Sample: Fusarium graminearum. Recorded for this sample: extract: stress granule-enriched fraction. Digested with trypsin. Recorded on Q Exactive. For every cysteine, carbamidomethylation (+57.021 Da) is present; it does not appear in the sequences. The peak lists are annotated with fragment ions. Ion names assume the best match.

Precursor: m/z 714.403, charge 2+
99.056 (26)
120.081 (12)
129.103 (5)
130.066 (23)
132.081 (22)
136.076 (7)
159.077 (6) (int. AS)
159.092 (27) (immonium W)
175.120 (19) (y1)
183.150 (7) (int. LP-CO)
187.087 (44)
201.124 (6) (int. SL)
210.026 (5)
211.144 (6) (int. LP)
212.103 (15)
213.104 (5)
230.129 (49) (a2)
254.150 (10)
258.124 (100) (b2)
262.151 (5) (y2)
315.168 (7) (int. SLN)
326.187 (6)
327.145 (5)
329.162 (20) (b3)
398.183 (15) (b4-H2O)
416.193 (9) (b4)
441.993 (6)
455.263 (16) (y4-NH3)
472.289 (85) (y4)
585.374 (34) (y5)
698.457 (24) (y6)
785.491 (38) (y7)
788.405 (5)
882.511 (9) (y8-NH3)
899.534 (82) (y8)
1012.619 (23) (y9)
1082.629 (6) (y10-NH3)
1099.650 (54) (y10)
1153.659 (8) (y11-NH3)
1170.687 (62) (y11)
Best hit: AWASLNSLLPLSR 99%
Molecular formula: C65H106N18O18; Calculated mass: 1426.7932 Da; Matched intensity: 78%; Bond coverage: 10 of 12; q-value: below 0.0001; Neutral mass: 1426.791 Da